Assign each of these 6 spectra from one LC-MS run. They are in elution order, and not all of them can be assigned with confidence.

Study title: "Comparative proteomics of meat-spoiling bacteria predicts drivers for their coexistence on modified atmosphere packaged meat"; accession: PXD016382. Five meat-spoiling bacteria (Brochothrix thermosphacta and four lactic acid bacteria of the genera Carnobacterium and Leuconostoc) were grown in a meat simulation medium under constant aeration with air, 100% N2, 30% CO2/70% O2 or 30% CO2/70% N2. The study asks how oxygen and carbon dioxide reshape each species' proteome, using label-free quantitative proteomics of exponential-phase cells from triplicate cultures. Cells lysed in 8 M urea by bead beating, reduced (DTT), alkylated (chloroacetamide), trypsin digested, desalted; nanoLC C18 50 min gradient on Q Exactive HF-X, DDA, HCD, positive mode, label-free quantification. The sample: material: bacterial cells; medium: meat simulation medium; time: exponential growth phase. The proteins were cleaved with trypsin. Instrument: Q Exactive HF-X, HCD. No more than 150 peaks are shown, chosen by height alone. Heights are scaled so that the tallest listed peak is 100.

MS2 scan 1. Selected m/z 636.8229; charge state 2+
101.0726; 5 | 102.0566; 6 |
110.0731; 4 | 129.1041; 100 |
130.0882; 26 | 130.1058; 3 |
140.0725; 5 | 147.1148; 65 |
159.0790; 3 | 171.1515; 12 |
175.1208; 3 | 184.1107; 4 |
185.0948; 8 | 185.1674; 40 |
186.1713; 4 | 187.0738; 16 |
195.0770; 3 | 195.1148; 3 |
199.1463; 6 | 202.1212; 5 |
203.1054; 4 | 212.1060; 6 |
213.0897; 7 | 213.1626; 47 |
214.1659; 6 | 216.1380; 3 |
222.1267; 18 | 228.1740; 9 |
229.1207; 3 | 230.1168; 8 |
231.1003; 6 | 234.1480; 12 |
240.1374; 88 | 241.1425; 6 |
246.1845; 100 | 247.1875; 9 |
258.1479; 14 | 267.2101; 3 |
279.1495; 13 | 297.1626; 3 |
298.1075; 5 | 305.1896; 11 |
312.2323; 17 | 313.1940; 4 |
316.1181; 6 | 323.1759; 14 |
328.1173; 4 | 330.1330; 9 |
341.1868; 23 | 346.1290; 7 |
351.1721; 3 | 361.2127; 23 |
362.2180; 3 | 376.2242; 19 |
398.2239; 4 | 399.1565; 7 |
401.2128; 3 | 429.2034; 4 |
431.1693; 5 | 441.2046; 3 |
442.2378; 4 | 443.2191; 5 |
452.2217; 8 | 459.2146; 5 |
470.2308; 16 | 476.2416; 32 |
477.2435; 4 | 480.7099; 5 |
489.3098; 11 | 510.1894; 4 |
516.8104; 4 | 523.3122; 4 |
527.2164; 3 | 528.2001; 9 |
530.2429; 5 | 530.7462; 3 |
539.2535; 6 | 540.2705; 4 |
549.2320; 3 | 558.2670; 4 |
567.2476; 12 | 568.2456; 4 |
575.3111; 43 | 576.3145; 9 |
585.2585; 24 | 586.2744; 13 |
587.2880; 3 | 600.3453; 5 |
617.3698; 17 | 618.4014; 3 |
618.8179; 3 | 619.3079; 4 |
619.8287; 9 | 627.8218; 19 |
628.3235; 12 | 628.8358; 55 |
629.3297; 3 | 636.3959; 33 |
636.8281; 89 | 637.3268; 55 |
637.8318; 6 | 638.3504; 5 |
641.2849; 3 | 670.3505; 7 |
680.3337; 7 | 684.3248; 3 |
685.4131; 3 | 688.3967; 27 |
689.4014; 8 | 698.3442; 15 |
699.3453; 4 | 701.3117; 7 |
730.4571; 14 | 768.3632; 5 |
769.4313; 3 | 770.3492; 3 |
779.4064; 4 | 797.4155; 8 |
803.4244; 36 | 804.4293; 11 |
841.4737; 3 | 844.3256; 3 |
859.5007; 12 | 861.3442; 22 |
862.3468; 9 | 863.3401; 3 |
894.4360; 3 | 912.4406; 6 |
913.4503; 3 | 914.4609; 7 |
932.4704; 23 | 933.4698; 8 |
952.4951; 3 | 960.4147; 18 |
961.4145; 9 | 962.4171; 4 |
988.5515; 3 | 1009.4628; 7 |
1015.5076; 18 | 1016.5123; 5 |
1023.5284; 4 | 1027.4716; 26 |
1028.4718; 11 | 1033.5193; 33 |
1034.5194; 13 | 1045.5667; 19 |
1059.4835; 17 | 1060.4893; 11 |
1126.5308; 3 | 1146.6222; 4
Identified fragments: 110.0731 is imm. H, 129.1041 is y1-H2O, 130.0882 is y1-NH3, 130.1058 is y1-H2O isotope, 147.1148 is y1, 185.1674 is a2, 186.1713 is a2 isotope, 213.1626 is b2, 214.1659 is b2 isotope, 312.2323 is b3, 398.2239 is y4, 480.7099 is y9++, 530.2429 is y10++, 530.7462 is y10++ isotope, 701.3117 is y7, 844.3256 is y8-NH3, 861.3442 is y8, 862.3468 is y8 isotope, 960.4147 is y9, 961.4145 is y9 isotope, 962.4171 is y9 2nd isotope, 1059.4835 is y10, 1060.4893 is y10 isotope
Assignment: LVVVC(cam)DGMGGHK with an M+1 precursor
Conf.: confident, 99%
Modified residues: carbamidomethylation on C5 | Share of listed intensity explained: 22% | Residues whose order the peaks leave open: L1-V2, D6-M8, G9-H11

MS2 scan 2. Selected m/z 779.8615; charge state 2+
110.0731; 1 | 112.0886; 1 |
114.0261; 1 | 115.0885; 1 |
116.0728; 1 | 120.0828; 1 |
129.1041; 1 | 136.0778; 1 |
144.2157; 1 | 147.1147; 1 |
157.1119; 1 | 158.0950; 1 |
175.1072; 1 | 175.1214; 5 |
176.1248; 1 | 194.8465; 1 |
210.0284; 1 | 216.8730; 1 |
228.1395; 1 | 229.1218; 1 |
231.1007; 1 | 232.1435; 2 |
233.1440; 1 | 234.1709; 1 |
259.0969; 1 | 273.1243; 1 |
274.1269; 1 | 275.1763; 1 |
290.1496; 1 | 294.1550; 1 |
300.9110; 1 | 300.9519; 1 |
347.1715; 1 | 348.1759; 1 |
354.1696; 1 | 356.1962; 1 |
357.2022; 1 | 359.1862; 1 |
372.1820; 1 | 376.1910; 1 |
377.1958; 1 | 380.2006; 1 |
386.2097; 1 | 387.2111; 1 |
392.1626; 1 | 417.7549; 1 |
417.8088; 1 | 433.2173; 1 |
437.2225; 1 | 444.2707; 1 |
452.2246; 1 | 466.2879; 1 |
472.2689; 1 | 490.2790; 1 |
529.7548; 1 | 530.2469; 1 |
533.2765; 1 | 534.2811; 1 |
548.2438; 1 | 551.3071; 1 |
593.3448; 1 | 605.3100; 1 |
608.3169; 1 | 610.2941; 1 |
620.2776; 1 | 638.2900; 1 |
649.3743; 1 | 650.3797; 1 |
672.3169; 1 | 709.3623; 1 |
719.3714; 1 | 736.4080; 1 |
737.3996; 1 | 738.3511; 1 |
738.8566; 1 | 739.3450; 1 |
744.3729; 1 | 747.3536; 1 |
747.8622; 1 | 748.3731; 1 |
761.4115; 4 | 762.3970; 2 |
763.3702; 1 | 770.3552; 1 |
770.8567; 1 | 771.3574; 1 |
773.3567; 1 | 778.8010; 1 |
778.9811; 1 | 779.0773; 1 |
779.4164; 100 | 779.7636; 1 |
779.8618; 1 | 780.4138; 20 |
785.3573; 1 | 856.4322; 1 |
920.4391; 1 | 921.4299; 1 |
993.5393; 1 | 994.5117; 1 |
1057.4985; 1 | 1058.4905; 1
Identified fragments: 110.0731 is imm. H, 120.0828 is imm. F, 129.1041 is y1-H2O, 136.0778 is imm. Y, 147.1147 is y1, 231.1007 is a2, 259.0969 is b2, 294.1550 is y2, 354.1696 is b3-H2O, 372.1820 is b3, 452.2246 is y4, 608.3169 is y6-CH4SO, 610.2941 is a5, 620.2776 is b5-H2O, 638.2900 is b5, 672.3169 is y6, 709.3623 is y7-CH4SO, 770.3552 is precursor-H2O++, 770.8567 is precursor-H2O++ isotope, 771.3574 is precursor-H2O++ 2nd isotope, 773.3567 is y7, 785.3573 is b6, 856.4322 is y8-CH4SO, 920.4391 is y8, 1057.4985 is y9
Assignment: EEIEHFTGYGTM(ox)K with an M+1 precursor
Conf.: leaning, 80%
Could also be: anything else - doubtful, 20%

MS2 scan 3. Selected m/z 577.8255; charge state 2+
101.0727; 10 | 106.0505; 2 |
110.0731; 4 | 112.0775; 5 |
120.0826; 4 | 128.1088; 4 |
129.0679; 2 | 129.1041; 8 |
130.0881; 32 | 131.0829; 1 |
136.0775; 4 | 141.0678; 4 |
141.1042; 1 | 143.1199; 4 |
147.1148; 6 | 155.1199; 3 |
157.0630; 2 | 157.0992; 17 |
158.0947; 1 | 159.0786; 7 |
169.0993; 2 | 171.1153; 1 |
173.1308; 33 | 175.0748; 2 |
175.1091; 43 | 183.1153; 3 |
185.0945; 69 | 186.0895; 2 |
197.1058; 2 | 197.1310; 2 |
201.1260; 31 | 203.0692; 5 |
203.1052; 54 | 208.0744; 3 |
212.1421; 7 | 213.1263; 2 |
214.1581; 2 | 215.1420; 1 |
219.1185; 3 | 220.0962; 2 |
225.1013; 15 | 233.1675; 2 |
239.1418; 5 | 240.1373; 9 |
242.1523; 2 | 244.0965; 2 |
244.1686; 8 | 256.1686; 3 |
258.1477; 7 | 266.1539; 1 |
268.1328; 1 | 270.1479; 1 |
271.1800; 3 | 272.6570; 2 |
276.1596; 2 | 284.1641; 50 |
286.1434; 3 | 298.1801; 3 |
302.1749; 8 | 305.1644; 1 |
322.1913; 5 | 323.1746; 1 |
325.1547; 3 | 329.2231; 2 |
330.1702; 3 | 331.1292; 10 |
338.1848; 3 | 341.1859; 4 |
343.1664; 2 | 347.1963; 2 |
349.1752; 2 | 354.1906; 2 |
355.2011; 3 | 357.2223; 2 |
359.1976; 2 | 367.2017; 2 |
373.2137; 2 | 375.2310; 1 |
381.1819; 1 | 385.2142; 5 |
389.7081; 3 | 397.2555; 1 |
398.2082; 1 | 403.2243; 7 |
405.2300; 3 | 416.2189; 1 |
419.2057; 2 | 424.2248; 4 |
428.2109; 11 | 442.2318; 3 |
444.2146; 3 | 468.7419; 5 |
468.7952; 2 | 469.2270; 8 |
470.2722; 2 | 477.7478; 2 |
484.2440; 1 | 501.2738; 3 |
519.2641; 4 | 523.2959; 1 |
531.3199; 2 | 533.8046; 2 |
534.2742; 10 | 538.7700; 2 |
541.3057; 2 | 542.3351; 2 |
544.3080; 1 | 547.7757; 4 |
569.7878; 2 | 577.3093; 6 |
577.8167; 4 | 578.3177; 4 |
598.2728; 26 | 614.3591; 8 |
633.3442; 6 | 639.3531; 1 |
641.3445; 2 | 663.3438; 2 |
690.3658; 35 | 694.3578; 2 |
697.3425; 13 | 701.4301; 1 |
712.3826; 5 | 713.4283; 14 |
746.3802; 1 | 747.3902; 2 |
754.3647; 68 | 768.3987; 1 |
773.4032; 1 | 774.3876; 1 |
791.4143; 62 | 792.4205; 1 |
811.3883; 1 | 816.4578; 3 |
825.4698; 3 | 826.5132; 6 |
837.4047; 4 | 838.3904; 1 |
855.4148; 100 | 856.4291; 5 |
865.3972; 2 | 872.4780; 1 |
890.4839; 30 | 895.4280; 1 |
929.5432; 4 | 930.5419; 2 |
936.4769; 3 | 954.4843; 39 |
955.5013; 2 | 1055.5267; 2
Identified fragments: 110.0731 is imm. H, 129.1041 is y1-H2O, 130.0881 is y1-NH3, 147.1148 is y1, 197.1058 is a2, 225.1013 is b2, 258.1477 is y2-H2O, 276.1596 is y2, 330.1702 is y3-NH3, 338.1848 is b3, 347.1963 is y3, 531.3199 is y5, 533.8046 is y10++, 694.3578 is b7, 701.4301 is y7, 816.4578 is y8, 929.5432 is y9, 930.5419 is y9 isotope
Assignment: SHLDGLALAEK with an M+1 precursor
Conf.: tentative, 50%
Could also be: anything else - tentative, 50%

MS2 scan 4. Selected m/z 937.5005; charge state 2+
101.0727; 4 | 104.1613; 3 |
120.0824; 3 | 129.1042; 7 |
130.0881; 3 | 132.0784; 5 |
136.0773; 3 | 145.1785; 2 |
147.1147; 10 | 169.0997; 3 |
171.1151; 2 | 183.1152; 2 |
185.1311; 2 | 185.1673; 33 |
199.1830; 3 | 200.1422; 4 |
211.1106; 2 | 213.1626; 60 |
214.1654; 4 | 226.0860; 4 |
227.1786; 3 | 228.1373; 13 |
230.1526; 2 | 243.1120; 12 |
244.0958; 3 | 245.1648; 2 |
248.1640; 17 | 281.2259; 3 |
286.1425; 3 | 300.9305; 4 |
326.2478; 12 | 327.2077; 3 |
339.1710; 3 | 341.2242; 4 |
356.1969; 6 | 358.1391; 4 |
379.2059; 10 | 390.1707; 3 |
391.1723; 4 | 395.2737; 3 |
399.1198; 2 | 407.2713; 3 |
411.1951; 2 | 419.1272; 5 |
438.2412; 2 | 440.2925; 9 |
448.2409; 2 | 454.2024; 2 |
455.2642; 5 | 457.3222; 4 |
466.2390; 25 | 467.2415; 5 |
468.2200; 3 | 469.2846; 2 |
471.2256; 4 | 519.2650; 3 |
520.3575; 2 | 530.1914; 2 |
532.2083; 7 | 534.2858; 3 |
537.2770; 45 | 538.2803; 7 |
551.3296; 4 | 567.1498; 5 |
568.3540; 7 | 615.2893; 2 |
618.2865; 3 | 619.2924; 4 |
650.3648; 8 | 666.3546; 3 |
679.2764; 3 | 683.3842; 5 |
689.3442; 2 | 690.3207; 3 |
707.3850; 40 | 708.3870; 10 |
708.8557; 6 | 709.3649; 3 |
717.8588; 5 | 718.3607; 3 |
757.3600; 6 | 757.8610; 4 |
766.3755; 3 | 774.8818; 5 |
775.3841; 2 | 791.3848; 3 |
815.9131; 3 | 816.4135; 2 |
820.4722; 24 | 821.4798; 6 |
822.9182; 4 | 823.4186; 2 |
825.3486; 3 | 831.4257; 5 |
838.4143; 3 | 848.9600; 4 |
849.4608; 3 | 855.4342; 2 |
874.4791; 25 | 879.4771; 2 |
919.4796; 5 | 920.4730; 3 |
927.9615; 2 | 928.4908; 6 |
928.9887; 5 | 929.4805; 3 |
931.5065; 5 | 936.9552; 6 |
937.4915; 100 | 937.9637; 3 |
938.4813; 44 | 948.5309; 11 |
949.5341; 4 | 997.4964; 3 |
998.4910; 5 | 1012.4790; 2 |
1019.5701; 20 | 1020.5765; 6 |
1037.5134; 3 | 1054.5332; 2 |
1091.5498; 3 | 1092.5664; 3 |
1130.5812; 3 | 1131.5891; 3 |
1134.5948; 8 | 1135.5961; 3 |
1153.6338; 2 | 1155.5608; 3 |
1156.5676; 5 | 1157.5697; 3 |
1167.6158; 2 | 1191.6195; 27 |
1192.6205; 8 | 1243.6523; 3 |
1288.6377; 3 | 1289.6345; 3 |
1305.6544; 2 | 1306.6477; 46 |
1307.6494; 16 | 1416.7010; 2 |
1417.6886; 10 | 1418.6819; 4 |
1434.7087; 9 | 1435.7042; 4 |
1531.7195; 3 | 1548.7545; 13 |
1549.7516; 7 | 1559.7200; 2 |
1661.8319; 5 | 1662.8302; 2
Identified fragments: 101.0727 is imm. Q, 129.1042 is y1-H2O, 130.0881 is y1-NH3, 147.1147 is y1, 171.1151 is internal LG, 185.1311 is internal IA, 185.1673 is a2, 199.1830 is internal LL-CO, 200.1422 is internal LN-CO, 213.1626 is b2, 214.1654 is b2 isotope, 227.1786 is internal LL, 228.1373 is internal LN, 230.1526 is y2-H2O, 243.1120 is internal NQ, 244.0958 is internal QN(deam), 248.1640 is y2, 326.2478 is b3, 341.2242 is internal LLN, 356.1969 is internal LNQ, 358.1391 is internal NQN(deam), 379.2059 is y3, 391.1723 is internal ASMT, 440.2925 is b4, 466.2390 is y4, 467.2415 is y4 isotope, 469.2846 is internal LLNQ, 471.2256 is internal LNQN(deam), 519.2650 is y5-H2O, 537.2770 is y5, 538.2803 is y5 isotope, 551.3296 is b5-NH3, 568.3540 is b5, 650.3648 is y6, 666.3546 is b6-NH3, 683.3842 is b6, 707.3850 is y7, 708.3870 is y7 isotope, 708.8557 is y14-H2O++, 717.8588 is y14++, 718.3607 is y14++ isotope, 774.8818 is y15++, 775.3841 is y15++ isotope, 820.4722 is y8, 821.4798 is y8 isotope, 831.4257 is y16++, 855.4342 is b8, 928.4908 is precursor-H2O++, 928.9887 is precursor-H2O++ isotope, 931.5065 is y9-NH3, 948.5309 is y9, 949.5341 is y9 isotope, 1019.5701 is y10, 1020.5765 is y10 isotope, 1037.5134 is b10-NH3, 1054.5332 is b10, 1134.5948 is y11, 1135.5961 is y11 isotope, 1167.6158 is b11, 1191.6195 is y12, 1192.6205 is y12 isotope, 1288.6377 is y13-H2O, 1289.6345 is y13-H2O isotope, 1306.6477 is y13, 1307.6494 is y13 isotope, 1416.7010 is y14-H2O, 1417.6886 is y14-NH3, 1418.6819 is y14-NH3 isotope, 1434.7087 is y14, 1435.7042 is y14 isotope, 1531.7195 is y15-NH3, 1548.7545 is y15, 1549.7516 is y15 isotope, 1661.8319 is y16, 1662.8302 is y16 isotope
Assignment: VLLNQN(deam)GDAQLGIASMTK
Conf.: confident, 99%
Modified residues: deamidation on N6 | Precursor mass error: +13.3 ppm | Share of listed intensity explained: 64% | Residues whose order the peaks leave open: V1-L2

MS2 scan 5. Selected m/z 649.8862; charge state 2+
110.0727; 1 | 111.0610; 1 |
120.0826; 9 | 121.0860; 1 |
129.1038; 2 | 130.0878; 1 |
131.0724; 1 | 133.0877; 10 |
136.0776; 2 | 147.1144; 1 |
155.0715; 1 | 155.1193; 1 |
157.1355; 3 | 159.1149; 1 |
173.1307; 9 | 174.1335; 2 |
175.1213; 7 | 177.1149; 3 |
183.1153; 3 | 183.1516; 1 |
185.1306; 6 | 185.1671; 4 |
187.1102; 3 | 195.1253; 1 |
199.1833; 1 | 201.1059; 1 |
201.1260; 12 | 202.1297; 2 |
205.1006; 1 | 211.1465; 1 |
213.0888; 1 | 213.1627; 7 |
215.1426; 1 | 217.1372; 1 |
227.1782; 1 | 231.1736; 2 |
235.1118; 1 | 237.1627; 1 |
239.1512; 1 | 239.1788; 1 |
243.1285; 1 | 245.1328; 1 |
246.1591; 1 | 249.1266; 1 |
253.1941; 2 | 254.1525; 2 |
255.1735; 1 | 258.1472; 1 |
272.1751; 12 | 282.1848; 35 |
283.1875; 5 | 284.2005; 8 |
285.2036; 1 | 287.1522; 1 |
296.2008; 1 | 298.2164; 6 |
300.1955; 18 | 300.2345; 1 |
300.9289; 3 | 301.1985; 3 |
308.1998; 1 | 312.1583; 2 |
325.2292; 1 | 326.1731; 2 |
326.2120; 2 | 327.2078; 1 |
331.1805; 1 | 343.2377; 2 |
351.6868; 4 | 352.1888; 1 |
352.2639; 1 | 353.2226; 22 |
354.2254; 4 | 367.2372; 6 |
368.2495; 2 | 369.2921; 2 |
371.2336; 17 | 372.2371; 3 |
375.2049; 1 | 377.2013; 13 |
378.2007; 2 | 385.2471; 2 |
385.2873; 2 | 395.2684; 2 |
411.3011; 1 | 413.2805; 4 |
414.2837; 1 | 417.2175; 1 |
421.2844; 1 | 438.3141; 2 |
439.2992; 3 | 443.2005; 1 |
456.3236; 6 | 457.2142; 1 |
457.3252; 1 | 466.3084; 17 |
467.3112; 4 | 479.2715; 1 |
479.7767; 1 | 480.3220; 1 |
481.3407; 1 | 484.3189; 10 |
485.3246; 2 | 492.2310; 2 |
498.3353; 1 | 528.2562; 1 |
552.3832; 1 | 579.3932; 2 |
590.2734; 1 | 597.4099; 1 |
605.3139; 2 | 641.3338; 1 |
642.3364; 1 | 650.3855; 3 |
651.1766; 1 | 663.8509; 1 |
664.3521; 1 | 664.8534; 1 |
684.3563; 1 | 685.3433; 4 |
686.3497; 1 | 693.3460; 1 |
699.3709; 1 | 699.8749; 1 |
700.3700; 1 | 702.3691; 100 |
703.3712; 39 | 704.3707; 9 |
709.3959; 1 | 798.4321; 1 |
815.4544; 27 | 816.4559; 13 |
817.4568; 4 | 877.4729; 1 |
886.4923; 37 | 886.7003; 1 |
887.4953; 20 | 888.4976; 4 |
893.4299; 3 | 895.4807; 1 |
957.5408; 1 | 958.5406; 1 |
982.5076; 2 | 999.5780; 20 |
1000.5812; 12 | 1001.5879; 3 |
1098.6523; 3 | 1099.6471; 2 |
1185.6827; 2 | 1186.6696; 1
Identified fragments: 157.1355 is internal LA-CO, 159.1149 is internal SV-CO, 173.1307 is a2, 174.1335 is a2 isotope, 175.1213 is y1, 183.1153 is b2-H2O, 183.1516 is internal IP-CO, 185.1306 is internal LA, 185.1671 is internal VL-CO, 187.1102 is internal SV, 201.1260 is b2, 202.1297 is b2 isotope, 211.1465 is internal IP, 213.1627 is internal VL, 246.1591 is y2, 282.1848 is b3-H2O, 283.1875 is b3-H2O isotope, 284.2005 is internal VLA, 285.2036 is internal VLA isotope, 298.2164 is internal LAI, 300.1955 is b3, 301.1985 is b3 isotope, 326.1731 is internal PID, 351.6868 is y6++, 352.1888 is y6++ isotope, 371.2336 is internal SVLA, 372.2371 is internal SVLA isotope, 377.2013 is y3, 378.2007 is y3 isotope, 385.2873 is a4, 395.2684 is b4-H2O, 413.2805 is b4, 414.2837 is b4 isotope, 456.3236 is a5, 457.2142 is internal PIDM, 457.3252 is a5 isotope, 466.3084 is b5-H2O, 467.3112 is b5-H2O isotope, 484.3189 is b5, 485.3246 is b5 isotope, 492.2310 is y4, 528.2562 is internal PIDMA, 579.3932 is b6-H2O, 597.4099 is b6, 605.3139 is y5, 684.3563 is y6-H2O, 685.3433 is y6-NH3, 686.3497 is y6-NH3 isotope, 702.3691 is y6, 703.3712 is y6 isotope, 704.3707 is y6 2nd isotope, 798.4321 is y7-NH3, 815.4544 is y7, 816.4559 is y7 isotope, 817.4568 is y7 2nd isotope, 886.4923 is y8, 887.4953 is y8 isotope, 888.4976 is y8 2nd isotope, 999.5780 is y9, 1000.5812 is y9 isotope, 1001.5879 is y9 2nd isotope, 1098.6523 is y10, 1099.6471 is y10 isotope, 1185.6827 is y11
Assignment: LSVLAIPIDMAR
Conf.: confident, 99%
Modified residues: none | Precursor mass error: +11.6 ppm | Share of listed intensity explained: 76% | Residues whose order the peaks leave open: none

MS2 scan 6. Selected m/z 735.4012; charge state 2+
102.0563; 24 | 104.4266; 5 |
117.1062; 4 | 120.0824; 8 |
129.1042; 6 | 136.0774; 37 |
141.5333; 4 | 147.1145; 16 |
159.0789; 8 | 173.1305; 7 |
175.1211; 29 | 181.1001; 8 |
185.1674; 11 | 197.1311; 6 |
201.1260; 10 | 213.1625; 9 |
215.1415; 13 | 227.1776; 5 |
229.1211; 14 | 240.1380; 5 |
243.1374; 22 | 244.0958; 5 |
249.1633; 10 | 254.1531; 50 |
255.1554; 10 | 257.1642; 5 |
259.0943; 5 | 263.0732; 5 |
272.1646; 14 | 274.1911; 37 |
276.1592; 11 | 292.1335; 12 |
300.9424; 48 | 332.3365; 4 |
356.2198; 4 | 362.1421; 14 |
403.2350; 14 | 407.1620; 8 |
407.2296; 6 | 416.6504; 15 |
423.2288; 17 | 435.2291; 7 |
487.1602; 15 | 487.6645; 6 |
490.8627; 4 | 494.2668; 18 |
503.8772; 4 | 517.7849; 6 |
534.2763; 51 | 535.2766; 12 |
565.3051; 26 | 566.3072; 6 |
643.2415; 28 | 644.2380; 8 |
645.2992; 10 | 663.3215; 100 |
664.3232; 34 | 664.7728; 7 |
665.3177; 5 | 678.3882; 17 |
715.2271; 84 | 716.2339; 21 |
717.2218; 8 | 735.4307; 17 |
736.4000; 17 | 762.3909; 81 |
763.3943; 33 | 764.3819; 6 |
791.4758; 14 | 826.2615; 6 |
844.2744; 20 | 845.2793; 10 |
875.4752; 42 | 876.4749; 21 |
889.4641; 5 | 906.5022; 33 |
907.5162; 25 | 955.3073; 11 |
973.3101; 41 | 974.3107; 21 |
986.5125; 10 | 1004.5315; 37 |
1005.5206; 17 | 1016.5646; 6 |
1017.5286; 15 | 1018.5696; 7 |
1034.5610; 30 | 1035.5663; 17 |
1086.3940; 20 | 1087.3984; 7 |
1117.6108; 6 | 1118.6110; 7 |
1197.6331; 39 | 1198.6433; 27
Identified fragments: 102.0563 is imm. E, 120.0824 is imm. F, 129.1042 is y1-H2O, 136.0774 is imm. Y, 147.1145 is y1, 159.0789 is b2, 254.1531 is b3-H2O, 255.1554 is b3-H2O isotope, 272.1646 is b3, 276.1592 is y2, 407.1620 is internal YQD, 423.2288 is y3, 435.2291 is b4, 494.2668 is y4, 517.7849 is y9++, 565.3051 is y5, 566.3072 is y5 isotope, 678.3882 is y6, 791.4758 is y7, 906.5022 is y8, 1016.5646 is y9-H2O, 1017.5286 is y9-NH3, 1034.5610 is y9, 1035.5663 is y9 isotope, 1197.6331 is y10, 1198.6433 is y10 isotope
Assignment: ASIYQDLLAAFEK with an M+1 precursor
Conf.: confident, 99%
Modified residues: none | Share of listed intensity explained: 28% | Residues whose order the peaks leave open: A1-S2